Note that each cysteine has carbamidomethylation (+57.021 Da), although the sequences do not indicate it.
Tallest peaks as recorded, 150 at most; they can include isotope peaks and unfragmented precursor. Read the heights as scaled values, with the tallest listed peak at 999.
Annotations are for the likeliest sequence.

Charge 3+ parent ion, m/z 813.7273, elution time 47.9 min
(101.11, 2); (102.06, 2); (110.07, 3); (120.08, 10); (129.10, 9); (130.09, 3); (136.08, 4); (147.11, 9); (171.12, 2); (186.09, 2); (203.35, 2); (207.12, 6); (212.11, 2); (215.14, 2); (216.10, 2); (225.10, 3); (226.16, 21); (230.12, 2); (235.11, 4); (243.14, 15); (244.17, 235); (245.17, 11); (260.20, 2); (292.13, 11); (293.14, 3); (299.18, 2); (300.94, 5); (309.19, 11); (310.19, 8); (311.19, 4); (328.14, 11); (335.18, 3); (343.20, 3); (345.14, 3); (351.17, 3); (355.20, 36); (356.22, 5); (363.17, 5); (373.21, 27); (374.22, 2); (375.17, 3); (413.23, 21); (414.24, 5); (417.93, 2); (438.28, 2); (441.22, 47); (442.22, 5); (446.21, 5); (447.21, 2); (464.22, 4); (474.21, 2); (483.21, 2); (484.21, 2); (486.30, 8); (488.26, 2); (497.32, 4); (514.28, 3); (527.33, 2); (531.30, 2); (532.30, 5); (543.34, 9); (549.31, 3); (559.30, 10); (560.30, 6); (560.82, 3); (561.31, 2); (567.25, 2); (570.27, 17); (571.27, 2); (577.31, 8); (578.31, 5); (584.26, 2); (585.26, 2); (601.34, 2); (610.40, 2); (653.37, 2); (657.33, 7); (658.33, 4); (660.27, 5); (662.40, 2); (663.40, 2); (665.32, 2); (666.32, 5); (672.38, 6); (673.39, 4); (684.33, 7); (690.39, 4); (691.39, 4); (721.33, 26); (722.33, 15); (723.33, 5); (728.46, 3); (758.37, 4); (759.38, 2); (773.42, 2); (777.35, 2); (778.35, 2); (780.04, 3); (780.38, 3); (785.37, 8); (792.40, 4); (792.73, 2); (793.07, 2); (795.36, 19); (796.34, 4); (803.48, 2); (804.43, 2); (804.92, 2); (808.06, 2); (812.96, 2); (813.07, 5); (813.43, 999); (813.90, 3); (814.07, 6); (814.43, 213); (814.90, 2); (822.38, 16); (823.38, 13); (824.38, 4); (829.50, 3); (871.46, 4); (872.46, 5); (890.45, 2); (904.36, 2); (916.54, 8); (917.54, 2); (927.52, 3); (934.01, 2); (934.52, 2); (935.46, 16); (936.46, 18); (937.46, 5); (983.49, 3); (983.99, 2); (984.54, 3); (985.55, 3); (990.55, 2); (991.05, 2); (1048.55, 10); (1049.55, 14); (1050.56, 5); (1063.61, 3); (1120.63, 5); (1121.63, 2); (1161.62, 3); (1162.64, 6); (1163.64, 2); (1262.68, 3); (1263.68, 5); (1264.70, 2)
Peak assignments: {"147.11": "y1+", "260.20": "y2+", "543.34": "y4+", "728.46": "y6+", "829.50": "y7+", "916.54": "y8+", "1063.61": "y9+", "1120.63": "y10+", "560.82": "y10++", "653.37": "y12++", "890.45": "y16++", "983.49": "y17++", "780.04": "y20+++", "474.21": "b4+", "904.36": "b7+", "129.10": "y1-H2O+", "130.09": "y1-NH3+", "356.22": "y6-NH3++", "328.14": "b3-H2O+", "171.12": "a2+", "446.21": "a4+", "808.06": "precursor-NH3+++", "101.11": "imm(K)", "102.06": "imm(E)", "120.08": "imm(F)", "447.21": "a4+ 13C", "780.38": "y20+++ 13C", "917.54": "y8+ 13C", "983.99": "y17++ 13C", "1121.63": "y10+ 13C"}
Candidate peptides:
* TPM[+15.9949]QWDETENAGFSTGKPWLK 0.90
Chemical formula: C109H159N27O35S | Calculated monoisotopic mass: 2438.1213 Da | Precursor error: +15.9 ppm | Intensity explained: 5% | Bond coverage: 13 of 20 | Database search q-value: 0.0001 | Taxon: Carnobacterium divergens

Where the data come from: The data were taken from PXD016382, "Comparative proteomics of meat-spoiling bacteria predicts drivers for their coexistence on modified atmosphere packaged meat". Experimental condition: material: bacterial cells; medium: meat simulation medium; time: exponential growth phase. Proteins were proteolysed with trypsin. Instrument: Q Exactive HF-X; fragmentation: HCD.